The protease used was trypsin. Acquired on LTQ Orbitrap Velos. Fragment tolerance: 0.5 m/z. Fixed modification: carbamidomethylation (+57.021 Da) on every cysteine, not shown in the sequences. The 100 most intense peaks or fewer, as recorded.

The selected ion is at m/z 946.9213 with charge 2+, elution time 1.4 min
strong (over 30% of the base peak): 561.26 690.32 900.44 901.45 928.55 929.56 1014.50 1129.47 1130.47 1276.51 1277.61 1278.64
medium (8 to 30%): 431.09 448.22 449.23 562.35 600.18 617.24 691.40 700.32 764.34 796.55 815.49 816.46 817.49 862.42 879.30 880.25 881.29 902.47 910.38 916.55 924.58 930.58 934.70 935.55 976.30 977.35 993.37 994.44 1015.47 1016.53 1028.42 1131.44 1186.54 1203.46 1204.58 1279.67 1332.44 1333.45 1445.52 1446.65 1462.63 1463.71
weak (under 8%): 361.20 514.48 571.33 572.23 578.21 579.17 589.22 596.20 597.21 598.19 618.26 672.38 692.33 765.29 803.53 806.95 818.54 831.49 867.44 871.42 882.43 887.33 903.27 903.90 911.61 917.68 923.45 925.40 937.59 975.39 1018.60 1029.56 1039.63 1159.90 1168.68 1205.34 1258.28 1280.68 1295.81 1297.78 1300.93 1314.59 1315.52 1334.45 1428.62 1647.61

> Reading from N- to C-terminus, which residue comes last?
R = arginine.

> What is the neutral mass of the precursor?
1891.828 Da, obtained as 2 × (m/z − 1.00728).

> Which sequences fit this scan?
WDEWFDNPIELSDAR (99%)

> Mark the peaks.
- 361.20: y3
- 448.22: y4
- 561.26: y5
- 690.32: y6
- 803.53: y7
- 900.44: y8
- 1014.50: y9
- 1129.47: y10
- 1276.51: y11
- 1462.63: y12
- 796.55: y13(2+)
- 431.09: b3
- 617.24: b4
- 764.34: b5
- 879.30: b6
- 993.37: b7
- 1203.46: b9
- 1332.44: b10
- 1445.52: b11
- 1647.61: b13
- 672.38: y6-18
- 600.18: b4-17
- 975.39: b7-18
- 976.30: b7-17
- 1186.54: b9-17
- 1314.59: b10-18
- 1315.52: b10-17
- 1428.62: b11-17
- 589.22: a4
- 449.23: y4 isotope
- 562.35: y5 isotope
- 618.26: b4 isotope
- 691.40: y6 isotope
- 765.29: b5 isotope
- 880.25: b6 isotope
- 901.45: y8 isotope
- 977.35: b7-17 isotope
- 994.44: b7 isotope
- 1015.47: y9 isotope
- 1130.47: y10 isotope
- 1277.61: y11 isotope
- 1333.45: b10 isotope
- 1446.65: b11 isotope
- 1463.71: y12 isotope

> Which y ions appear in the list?
y3, y4, y5, y6, y7, y8, y9, y10, y11, y12 and y13.